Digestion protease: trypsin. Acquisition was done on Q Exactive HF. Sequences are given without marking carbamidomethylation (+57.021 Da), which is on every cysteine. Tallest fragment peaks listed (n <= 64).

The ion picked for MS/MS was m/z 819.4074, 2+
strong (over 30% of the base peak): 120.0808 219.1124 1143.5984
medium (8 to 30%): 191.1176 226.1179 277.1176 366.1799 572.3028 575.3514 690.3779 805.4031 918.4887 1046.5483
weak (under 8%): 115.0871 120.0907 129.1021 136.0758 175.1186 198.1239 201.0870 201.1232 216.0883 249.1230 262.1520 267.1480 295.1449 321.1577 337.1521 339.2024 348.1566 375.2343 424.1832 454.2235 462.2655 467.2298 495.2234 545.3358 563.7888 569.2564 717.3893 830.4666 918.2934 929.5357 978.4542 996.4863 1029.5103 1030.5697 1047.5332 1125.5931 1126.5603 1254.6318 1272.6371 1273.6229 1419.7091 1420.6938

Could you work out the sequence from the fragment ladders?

The precursor's neutral mass is 1636.800 Da, given m/z 819.4074 and charge 2+.

y ions read from the C-terminal end; the starting point is water plus a proton (19.018):
y1 175.1186: +156.1008 = R
y2 262.1520: +87.0334 = S
y3 375.2343: +113.0823 = L/I
y4 462.2655: +87.0312 = S
y5 575.3514: +113.0859 = L/I
y6 690.3779: +115.0265 = D
y7 805.4031: +115.0252 = D
y8 918.4887: +113.0856 = L/I
y9 1046.5483: +128.0596 = Q
y10 1143.5984: +97.0501 = P
y11 1272.6371: +129.0387 = E
y12 1419.7091: +147.0720 = F
Difference between MH+ and the last y ion: 218.10 = a gap (could be A + F, in either order)

b series, read from the N-terminus, beginning at a proton (1.007):
b2 219.1124: +218.1051 = a gap (could be A + F, in either order)
b3 366.1799: +147.0675 = F
b4 495.2234: +129.0435 = E

The steps fix [218.1051]FEPQLDDLSLSR, where a mass stands for residues that they leave open. Each L may be isoleucine.

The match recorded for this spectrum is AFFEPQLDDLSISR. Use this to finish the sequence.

218.1051 = AF (calculated 218.106)
Total: 1636.810 Da calculated, 1636.800 Da from the precursor.

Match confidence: 0.90
Matched peaks: imm. F 120.08, y(1) 175.12, a(2) 191.12, internal PQ-CO 198.12, internal LS 201.12, b(2) 219.11, internal PQ 226.12, internal FE-CO 249.12, y(2) 262.15, internal FF-CO 267.15, internal FE 277.12, internal FF 295.14, internal PQL 339.20, b(3) 366.18, y(3) 375.23, internal FFE 424.18, y(4) 462.27, a(4) 467.23, b(4) 495.22, y(10)-NH3^2 563.79, internal PQLDD 569.26, y(10)^2 572.30, y(5) 575.35, y(6) 690.38, y(7) 805.40, y(8) 918.49, y(9)-NH3 1029.51, y(9) 1046.55, y(10)-H2O 1125.59, y(10) 1143.60, y(11)-H2O 1254.63, y(11) 1272.64, y(12) 1419.71
Further peaks fit a co-eluting peptide: THTLAAGDASAISDITVIGDSVALR, charge 3, m/z 818.77; its peaks: y(5) 545.34, y(7) 717.39, y(8) 830.47, y(9) 929.54